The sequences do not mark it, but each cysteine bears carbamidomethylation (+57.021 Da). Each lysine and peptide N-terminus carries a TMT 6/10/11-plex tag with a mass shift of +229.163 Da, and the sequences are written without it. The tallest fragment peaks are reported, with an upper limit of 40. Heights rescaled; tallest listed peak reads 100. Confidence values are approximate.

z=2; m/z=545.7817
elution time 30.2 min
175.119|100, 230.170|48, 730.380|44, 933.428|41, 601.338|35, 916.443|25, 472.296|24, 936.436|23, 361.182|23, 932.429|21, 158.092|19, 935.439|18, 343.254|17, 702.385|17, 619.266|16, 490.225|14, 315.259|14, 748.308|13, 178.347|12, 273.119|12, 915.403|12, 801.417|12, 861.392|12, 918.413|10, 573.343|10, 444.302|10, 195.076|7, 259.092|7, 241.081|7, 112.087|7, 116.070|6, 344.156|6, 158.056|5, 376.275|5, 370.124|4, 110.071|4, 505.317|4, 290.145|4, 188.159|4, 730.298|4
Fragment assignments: y(1) = 175.119 | cleaved tag = 230.170 | b(4) = 730.380 | b(3) = 601.338 | b(6) = 916.443 | b(2) = 472.296 | y(3) = 361.182 | y(1)-NH3 = 158.092 | b(1) = 343.254 | a(4) = 702.385 | y(5) = 619.266 | y(4) = 490.225 | a(1) = 315.259 | y(6) = 748.308 | y(2)-NH3 = 273.119 | b(5) = 801.417 | a(3) = 573.343 | a(2) = 444.302 | EE internal = 259.092 | EE-H2O internal = 241.081 | imm(R-NH3) = 112.087 | y(3)-NH3 = 344.156 | y(2) = 290.145 | y(6)-H2O = 730.298
Proposed sequence: LEEEADR [0.99]
Modifications: only the fixed ones
Formula: C42[13C]4H76N11[15N]O18
Theoretical neutral mass: 1089.5505 Da
Intensity explained: 72%
Bonds covered: 6 of 6
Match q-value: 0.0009
Neutral mass: 1089.549 Da

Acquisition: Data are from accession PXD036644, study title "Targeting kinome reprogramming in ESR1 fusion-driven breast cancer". Species in the dataset: Homo sapiens and Mus musculus. The protease used was trypsin. Instrument: LTQ Orbitrap, HCD.